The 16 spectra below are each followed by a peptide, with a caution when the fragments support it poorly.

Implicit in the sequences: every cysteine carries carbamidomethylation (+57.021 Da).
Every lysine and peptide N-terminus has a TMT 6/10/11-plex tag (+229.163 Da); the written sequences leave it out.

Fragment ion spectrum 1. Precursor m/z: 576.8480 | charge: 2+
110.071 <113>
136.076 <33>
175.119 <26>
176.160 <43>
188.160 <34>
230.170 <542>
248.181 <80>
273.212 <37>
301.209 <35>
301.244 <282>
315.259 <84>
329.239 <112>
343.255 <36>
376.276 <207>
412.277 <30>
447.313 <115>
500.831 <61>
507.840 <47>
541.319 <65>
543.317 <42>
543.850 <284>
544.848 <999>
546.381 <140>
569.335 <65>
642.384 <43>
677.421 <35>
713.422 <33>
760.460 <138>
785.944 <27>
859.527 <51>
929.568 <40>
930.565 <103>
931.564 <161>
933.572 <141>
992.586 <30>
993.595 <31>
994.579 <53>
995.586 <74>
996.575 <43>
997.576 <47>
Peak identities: nothing assigned
What it could be: none found
Measured neutral mass: 1151.681 Da

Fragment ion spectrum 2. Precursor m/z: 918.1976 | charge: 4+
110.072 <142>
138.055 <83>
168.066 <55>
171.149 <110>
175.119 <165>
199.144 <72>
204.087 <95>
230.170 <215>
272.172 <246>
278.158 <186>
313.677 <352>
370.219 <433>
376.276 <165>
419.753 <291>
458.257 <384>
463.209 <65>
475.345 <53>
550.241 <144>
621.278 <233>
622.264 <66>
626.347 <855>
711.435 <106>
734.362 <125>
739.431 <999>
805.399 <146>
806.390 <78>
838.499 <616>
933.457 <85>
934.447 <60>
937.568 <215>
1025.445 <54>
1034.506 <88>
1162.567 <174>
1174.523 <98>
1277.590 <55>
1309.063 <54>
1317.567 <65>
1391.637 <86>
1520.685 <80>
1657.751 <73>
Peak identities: nothing assigned
What it could be: unassigned
Measured neutral mass: 3668.761 Da

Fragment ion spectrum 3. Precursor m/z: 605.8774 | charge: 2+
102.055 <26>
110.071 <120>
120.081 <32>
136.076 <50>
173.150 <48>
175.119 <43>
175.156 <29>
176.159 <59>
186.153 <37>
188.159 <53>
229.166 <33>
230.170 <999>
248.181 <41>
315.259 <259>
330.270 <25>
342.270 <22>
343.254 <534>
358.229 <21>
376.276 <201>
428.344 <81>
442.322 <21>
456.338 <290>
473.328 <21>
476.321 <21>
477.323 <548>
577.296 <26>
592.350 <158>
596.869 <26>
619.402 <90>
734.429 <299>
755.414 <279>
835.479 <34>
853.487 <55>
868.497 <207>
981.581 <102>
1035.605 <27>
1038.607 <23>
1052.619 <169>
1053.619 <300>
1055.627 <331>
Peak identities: nothing assigned
What it could be: none found
Measured neutral mass: 1209.740 Da

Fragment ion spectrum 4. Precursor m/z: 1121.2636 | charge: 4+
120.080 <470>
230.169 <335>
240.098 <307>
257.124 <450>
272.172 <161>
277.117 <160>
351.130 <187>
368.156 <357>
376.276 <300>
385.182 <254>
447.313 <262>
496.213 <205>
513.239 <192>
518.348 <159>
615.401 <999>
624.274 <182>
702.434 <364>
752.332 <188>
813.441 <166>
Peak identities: nothing assigned
What it could be: no reliable match
Measured neutral mass: 4481.025 Da

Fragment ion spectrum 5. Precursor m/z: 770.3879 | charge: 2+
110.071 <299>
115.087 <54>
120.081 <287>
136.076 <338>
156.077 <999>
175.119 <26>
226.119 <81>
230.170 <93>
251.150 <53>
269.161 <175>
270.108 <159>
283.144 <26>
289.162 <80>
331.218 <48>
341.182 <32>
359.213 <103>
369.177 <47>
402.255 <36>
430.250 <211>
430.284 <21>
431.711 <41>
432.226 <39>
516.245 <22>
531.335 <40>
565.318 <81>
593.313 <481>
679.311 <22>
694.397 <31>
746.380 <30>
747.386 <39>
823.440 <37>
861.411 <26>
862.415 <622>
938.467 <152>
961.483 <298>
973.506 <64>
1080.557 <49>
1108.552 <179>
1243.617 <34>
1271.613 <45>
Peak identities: nothing assigned
What it could be: no peptide assigned
Measured neutral mass: 1538.761 Da

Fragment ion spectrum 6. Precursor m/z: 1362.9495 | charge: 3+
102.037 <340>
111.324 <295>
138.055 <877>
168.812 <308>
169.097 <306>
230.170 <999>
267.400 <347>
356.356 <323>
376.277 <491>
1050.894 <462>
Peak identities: nothing assigned
What it could be: unassigned
Measured neutral mass: 4085.827 Da

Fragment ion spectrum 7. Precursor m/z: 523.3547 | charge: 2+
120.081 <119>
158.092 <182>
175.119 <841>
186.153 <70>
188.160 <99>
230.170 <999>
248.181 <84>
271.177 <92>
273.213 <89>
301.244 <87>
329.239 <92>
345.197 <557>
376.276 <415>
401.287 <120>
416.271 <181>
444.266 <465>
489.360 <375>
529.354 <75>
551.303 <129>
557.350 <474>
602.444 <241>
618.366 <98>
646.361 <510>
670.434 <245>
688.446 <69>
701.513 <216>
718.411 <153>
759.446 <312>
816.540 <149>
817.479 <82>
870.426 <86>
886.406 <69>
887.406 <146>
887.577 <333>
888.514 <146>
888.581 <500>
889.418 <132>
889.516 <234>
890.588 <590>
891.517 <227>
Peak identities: nothing assigned
What it could be: no reliable match
Measured neutral mass: 1044.695 Da

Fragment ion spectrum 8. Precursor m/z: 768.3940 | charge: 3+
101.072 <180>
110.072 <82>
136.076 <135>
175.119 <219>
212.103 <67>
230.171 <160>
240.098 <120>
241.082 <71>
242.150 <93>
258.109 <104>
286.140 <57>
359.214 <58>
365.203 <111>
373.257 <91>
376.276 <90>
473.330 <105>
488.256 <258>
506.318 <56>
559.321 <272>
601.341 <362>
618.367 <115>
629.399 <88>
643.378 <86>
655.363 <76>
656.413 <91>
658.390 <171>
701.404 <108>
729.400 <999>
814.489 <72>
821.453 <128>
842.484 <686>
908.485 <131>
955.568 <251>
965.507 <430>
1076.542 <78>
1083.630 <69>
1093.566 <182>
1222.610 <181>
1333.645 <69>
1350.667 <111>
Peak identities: nothing assigned
What it could be: not identified
Measured neutral mass: 2302.160 Da

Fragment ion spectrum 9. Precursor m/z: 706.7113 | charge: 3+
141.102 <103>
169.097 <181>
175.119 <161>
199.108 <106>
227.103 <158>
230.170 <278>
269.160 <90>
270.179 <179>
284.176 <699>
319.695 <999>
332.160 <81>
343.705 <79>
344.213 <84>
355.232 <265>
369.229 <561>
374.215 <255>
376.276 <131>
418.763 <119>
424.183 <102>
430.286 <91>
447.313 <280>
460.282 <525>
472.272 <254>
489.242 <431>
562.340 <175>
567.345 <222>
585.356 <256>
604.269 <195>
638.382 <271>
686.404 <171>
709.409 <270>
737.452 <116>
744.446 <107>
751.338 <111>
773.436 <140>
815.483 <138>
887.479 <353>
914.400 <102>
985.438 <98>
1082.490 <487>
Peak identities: nothing assigned
What it could be: no peptide assigned
Measured neutral mass: 2117.112 Da

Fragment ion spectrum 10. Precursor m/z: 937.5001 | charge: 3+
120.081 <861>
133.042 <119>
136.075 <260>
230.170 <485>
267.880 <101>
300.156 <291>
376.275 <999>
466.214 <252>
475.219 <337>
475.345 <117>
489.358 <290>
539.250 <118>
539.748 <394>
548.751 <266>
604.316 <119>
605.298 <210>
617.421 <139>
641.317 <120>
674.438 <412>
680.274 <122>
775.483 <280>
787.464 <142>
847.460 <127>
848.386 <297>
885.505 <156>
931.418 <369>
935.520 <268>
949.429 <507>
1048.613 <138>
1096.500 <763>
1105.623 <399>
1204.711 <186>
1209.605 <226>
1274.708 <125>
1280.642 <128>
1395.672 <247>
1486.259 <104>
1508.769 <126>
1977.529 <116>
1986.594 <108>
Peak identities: nothing assigned
What it could be: no confident match
Measured neutral mass: 2809.478 Da

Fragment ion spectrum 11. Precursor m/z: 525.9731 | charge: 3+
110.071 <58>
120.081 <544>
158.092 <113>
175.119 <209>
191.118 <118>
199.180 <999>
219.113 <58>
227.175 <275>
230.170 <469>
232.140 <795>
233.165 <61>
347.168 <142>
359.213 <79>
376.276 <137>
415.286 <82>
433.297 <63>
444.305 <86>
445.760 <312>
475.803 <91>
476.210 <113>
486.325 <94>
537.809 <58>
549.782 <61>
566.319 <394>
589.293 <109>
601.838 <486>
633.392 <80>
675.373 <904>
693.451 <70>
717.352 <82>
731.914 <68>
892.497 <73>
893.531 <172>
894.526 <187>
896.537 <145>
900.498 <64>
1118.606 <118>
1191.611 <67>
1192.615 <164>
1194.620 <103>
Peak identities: nothing assigned
What it could be: unidentified
Measured neutral mass: 1574.897 Da

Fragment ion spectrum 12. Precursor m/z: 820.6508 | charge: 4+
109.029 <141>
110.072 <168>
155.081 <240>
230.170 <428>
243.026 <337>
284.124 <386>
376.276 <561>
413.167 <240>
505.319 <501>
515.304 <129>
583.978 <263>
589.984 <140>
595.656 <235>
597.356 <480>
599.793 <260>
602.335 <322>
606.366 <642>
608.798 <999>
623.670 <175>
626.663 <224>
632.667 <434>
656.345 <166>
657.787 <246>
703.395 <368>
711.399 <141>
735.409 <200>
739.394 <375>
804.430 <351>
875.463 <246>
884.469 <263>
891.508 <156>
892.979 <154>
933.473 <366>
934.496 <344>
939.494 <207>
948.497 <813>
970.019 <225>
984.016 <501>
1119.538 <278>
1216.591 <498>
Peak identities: {"376.276": "y1 +K", "505.319": "y2 +E", "606.366": "y3 +T", "735.409": "y4 +E", "657.787": "y9(2+)", "804.430": "y5-H3PO4", "933.473": "y6-H3PO4", "1119.538": "y8-H3PO4", "1216.591": "y9-H3PO4", "608.798": "y9-H3PO4(2+)", "875.463": "b13-NH3(2+)", "939.494": "b14-NH3(2+)", "284.124": "int(PGE)", "413.167": "int(PGEE)", "110.072": "imm. H", "230.170": "intact tag"}
What it could be:
* NGLSHPKPDSSSTQAPGEES(+79.97)ETEK [very likely, 90%]
Calculated mass: 3278.5912 Da | Cleavages seen: 5 of 23 | Measured neutral mass: 3278.574 Da | Residues the ladder does not order: N1-A15, P16-S20

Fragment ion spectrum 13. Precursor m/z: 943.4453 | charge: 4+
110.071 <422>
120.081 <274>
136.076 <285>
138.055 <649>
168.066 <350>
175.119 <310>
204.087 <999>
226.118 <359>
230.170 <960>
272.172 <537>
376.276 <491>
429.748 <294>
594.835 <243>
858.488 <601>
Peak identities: nothing assigned
What it could be: no reliable match
Measured neutral mass: 3769.752 Da

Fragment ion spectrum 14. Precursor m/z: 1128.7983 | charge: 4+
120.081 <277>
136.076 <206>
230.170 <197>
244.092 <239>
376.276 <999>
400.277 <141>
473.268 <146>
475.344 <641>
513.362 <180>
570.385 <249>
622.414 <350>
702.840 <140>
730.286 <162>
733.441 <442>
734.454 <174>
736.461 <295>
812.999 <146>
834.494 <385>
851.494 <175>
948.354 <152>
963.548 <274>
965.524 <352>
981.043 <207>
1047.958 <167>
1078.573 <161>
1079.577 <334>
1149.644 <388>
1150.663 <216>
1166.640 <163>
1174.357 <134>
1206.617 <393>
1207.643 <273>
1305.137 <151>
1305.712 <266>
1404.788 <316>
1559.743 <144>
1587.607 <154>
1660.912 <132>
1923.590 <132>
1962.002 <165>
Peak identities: nothing assigned
What it could be: not identified
Measured neutral mass: 4511.164 Da

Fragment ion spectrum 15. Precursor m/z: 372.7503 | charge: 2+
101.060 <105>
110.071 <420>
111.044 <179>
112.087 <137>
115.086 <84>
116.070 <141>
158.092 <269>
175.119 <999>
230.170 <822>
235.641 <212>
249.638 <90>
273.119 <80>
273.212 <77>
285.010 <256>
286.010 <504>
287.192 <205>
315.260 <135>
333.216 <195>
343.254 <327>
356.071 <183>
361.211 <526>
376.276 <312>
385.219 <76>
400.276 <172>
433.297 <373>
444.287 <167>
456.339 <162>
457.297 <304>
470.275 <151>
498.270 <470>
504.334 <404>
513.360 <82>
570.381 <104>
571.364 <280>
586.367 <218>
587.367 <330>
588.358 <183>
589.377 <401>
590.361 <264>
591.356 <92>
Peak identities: nothing assigned
What it could be: unknown
Measured neutral mass: 743.486 Da

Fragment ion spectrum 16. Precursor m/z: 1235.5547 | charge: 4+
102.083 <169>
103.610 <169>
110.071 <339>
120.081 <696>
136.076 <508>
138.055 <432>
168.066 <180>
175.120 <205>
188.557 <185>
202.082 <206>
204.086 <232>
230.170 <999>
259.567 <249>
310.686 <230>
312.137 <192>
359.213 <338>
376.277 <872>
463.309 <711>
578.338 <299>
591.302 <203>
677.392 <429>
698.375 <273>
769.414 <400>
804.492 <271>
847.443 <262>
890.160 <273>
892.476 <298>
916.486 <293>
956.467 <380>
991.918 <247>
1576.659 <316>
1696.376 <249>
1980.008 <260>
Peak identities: nothing assigned
What it could be: unidentified
Measured neutral mass: 4938.190 Da

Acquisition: The material is from Rattus norvegicus. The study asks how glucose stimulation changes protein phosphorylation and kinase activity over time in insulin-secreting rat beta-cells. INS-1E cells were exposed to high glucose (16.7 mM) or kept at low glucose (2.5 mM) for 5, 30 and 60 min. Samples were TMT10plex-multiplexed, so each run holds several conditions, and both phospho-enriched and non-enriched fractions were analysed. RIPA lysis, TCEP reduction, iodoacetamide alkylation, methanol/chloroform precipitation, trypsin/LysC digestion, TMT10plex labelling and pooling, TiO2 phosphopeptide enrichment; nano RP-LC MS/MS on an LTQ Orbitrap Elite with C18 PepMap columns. Proteins were digested with trypsin. For these measurements the instrument was LTQ Orbitrap Elite.